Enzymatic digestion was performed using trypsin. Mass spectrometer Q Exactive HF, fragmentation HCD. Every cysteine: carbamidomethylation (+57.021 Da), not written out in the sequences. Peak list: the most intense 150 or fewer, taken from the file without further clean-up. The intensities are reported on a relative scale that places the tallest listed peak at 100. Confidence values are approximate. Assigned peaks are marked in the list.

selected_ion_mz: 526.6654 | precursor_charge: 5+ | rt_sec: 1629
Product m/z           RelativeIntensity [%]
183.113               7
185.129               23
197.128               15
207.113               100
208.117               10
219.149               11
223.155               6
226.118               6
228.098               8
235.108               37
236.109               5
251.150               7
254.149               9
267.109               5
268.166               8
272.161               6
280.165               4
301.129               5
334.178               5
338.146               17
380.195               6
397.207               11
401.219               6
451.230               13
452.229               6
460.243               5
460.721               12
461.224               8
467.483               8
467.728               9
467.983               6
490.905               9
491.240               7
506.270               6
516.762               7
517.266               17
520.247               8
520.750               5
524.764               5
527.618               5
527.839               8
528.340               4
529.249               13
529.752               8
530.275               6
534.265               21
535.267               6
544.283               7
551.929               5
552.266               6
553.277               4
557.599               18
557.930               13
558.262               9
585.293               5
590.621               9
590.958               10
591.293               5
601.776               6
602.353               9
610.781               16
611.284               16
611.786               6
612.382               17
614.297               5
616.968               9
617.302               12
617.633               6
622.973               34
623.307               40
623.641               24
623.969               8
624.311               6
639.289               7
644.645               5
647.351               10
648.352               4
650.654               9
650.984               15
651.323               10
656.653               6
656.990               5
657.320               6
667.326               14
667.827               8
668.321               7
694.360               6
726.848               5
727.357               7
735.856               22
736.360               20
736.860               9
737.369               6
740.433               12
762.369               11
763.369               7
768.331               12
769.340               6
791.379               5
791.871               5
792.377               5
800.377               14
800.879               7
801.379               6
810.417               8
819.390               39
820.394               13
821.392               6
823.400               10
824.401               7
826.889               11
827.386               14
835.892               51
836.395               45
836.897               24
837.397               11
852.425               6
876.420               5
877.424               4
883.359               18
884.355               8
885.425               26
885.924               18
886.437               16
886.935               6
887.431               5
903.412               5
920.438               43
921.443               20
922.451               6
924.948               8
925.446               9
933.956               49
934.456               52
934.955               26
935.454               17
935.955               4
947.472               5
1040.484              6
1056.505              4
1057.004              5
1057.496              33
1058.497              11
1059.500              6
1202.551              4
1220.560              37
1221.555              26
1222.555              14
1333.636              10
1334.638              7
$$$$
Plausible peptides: unknown
Observed mass: 2628.291 Da